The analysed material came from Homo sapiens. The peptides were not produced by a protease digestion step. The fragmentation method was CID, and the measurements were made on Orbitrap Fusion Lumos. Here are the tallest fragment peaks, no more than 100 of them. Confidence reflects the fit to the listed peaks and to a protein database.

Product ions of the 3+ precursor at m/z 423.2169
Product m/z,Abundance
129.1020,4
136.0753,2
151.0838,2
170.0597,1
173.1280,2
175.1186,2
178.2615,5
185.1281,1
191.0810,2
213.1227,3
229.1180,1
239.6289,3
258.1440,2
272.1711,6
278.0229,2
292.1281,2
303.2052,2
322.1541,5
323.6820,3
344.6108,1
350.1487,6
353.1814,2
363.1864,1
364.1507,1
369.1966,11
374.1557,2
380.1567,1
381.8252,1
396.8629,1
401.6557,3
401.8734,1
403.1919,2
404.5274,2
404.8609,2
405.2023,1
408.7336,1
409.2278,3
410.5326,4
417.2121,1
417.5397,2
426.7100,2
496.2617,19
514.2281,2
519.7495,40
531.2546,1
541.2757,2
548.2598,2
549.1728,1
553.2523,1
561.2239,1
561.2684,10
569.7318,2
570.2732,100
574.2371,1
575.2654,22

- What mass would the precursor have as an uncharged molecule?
  That works out to 1266.629 Da: (m/z − 1.00728) × 3.

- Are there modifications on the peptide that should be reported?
  Modifications to report: none.

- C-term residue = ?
  Arginine, i.e. R.

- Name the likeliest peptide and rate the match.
  KTWDRFQMR (secure)

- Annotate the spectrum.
  175.12 y1 +R
369.20 y5++
426.71 y6++ +D
519.75 y7++ +W
570.27 y8++ +T
531.25 b4
561.27 y8-H2O++
213.12 b2-NH3
514.23 b4-NH3
417.21 precursor-H2O+++
417.54 precursor-NH3+++

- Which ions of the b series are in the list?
  b4.

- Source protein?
  Small ribosomal subunit protein uS10 (RPS20, P60866), residues 75 to 83.